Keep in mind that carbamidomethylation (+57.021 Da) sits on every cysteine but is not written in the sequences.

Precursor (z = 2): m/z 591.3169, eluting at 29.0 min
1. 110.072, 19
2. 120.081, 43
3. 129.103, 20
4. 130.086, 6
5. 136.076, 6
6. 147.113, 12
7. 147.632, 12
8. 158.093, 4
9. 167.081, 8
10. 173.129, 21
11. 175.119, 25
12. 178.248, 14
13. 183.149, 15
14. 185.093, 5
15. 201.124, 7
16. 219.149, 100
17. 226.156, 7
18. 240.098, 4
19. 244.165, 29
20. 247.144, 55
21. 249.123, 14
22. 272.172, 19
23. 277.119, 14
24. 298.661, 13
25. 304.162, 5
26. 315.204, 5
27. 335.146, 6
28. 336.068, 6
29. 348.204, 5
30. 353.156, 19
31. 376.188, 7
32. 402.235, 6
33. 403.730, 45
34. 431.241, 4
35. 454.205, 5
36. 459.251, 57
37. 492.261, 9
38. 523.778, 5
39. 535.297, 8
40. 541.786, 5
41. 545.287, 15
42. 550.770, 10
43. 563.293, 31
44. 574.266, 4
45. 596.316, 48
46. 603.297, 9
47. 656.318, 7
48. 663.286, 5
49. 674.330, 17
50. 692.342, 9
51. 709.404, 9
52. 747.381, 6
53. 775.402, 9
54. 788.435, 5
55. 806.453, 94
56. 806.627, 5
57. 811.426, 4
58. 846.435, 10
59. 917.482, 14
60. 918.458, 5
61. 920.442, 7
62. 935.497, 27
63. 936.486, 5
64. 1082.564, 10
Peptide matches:
1. VFEPIHGSAPK: 0.99
Theoretical neutral mass: 1180.6241 Da | Cleavages seen: 9 of 10 | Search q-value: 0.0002 | Neutral mass: 1180.619 Da
Peaks accounted for:
ion	m/z
a2	219.149
y8	806.453
b2	247.144
y6	596.316
y8^2+	403.730
F immonium	120.081
PIHGSA internal	563.293
y2	244.165
y9	935.497
y1-H2O	129.103
H immonium	110.072
HGSA internal	353.156
FE internal	277.119
FE-CO internal	249.123
y9-H2O	917.482
y6^2+	298.661
y1	147.113
y10	1082.564
PIHGS internal	492.261
y7	709.404
y2-H2O	226.156
b3	376.188
y1-NH3	130.086
y4	402.235
y3	315.204
y8-H2O	788.435
y10^2+	541.786
PIH internal	348.204

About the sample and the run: The sample analysed here came from Moorella thermoacetica ATCC 39073. Conditions of this sample: strain: ATCC 39073. For digestion, trypsin was used. Fragmentation was carried out by HCD, with Orbitrap Fusion Lumos as the instrument.